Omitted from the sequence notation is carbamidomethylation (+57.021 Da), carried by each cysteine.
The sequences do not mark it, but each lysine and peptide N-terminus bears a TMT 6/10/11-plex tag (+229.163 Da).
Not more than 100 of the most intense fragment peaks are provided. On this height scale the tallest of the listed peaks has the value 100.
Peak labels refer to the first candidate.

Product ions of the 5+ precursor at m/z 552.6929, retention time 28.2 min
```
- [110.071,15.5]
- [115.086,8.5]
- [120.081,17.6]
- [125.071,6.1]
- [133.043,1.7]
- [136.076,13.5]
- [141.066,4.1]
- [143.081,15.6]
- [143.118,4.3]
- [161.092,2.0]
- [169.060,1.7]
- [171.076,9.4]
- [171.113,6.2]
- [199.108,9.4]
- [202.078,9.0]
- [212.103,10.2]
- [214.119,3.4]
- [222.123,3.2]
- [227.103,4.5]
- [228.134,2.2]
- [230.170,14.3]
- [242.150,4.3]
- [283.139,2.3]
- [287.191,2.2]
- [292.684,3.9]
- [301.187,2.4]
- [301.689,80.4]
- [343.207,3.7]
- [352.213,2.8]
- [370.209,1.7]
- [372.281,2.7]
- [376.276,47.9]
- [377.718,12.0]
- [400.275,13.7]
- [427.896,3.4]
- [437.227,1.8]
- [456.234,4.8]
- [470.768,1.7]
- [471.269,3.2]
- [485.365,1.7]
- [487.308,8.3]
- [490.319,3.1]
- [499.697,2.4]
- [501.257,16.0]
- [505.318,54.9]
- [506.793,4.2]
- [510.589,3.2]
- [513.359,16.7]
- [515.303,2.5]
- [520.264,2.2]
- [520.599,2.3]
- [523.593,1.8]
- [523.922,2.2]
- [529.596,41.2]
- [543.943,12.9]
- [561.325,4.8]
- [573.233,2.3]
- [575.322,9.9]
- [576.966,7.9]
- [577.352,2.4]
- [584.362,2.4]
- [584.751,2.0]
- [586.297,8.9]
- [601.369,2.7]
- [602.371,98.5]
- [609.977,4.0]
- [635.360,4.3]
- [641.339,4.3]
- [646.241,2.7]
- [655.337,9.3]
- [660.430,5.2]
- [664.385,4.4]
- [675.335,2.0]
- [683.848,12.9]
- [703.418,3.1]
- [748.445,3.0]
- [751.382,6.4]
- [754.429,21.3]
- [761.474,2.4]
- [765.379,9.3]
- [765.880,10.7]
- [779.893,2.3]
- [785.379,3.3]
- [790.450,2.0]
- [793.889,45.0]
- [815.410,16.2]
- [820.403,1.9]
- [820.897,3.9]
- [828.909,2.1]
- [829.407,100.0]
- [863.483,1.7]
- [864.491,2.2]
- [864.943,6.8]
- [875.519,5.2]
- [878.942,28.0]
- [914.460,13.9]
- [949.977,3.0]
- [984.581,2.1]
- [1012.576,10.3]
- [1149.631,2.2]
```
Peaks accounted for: 110.07 [immonium H], 115.09 [AA-28 internal], 120.08 [immonium F], 133.04 [immonium C(cam)], 136.08 [immonium Y], 143.08 [AA internal], 143.12 [AV-28 internal], 171.11 [AV internal], 199.11 [TP internal], 214.12 [AAA internal], 227.10 [PE internal], 228.13 [GAV internal], 230.17 [whole tag], 242.15 [AVA internal], 287.19 [b1], 292.68 [y3-18^2+], 301.69 [y3^2+], 343.21 [y4-18^2+], 352.21 [y4^2+], 372.28 [a2], 376.28 [y1], 400.28 [b2], 437.23 [b9^3+], 456.23 [b10^3+], 485.37 [a3], 487.31 [y2-18], 505.32 [y2], 506.79 [b7^2+], 510.59 [b11^3+], 513.36 [b3], 529.60 [b12^3+], 575.32 [b8^2+], 584.36 [y3-18], 586.30 [b14^3+], 602.37 [y3], 609.98 [b15^3+], 655.34 [b9^2+], 660.43 [b4], 675.34 [b10-17^2+], 683.85 [b10^2+], 703.42 [y4], 761.47 [b5], 765.38 [b11^2+], 765.88 [b11^2+ iso1], 785.38 [b12-17^2+], 790.45 [y5], 793.89 [b12^2+], 820.40 [b13-18^2+], 820.90 [b13-17^2+], 829.41 [b13^2+], 875.52 [b6], 878.94 [b14^2+], 914.46 [b15^2+], 949.98 [b16^2+], 984.58 [a7], 1012.58 [b7], 1149.63 [b8]
Proposed peptides:
* GLIFTNHHCGYGAVAAASTPEK | confident, 99%
Chemical formula: C117[13C]8H193N31[15N]2O35S; Calculated mass: 2758.4267 Da; Precursor error: +0.5 ppm; Explained intensity: 79%; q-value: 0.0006

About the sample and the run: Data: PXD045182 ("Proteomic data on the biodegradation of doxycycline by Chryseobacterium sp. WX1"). Sample: Chryseobacterium sp. P567. Conditions of this sample: strain: WX1; material: cells; time: 24 h; medium: doxycycline degradation medium. The enzyme used for digestion was trypsin. The instrument was Orbitrap Exploris 480, and the fragmentation method was HCD.